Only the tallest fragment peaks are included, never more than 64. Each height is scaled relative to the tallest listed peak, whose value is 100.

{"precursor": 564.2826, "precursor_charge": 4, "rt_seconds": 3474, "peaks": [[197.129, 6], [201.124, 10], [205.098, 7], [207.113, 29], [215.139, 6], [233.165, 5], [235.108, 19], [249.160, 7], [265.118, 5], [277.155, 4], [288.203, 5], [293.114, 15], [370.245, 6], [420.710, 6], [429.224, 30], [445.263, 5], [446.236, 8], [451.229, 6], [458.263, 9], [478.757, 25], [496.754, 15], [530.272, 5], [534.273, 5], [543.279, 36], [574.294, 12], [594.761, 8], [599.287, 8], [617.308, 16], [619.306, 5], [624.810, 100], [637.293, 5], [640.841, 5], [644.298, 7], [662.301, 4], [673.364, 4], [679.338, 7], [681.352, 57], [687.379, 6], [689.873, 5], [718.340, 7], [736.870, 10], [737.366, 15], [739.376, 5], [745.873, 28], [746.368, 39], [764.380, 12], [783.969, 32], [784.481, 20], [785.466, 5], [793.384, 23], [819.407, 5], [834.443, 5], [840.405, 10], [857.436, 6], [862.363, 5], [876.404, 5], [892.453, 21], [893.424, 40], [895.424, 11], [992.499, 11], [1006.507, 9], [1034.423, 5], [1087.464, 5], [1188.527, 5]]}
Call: KQLC[Carbamidomethyl]SFEIYEVPWENRR
Probability correct: 0.99
Calculated monoisotopic mass: 2253.1001 Da; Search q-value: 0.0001; Measured neutral mass: 2253.101 Da; Order not shown by the fragments: K1-L3, P12-E14, N15-R17
Ions assigned: 624.810 y9++ | 681.352 y10++ | 893.424 b7 | 746.368 b6-H2O | 543.279 y8++ | 429.224 y6++ | 207.113 internal-SF-CO | 745.873 y11++ | 478.757 y7++ | 235.108 internal-SF | 617.308 b5 | 293.114 internal-YE | 737.366 y11-NH3++ | 764.380 b6 | 736.870 y11-H2O++ | 840.405 y6-NH3 | 1006.507 b8 | 249.160 internal-IY-CO | 370.245 b3 | 420.710 y6-NH3++ | 197.129 internal-VP | 857.436 y6 | 534.273 y8-H2O++ | 265.118 internal-YE-CO | 445.263 y3 | 530.272 b4 | 819.407 y12++ | 277.155 internal-IY

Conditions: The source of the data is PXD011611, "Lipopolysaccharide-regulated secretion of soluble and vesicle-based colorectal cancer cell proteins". The biological source of the sample is Homo sapiens. Sample details: health: colorectal cancer. Enzyme used for proteolysis: trypsin. Instrument and fragmentation method: Q Exactive, HCD.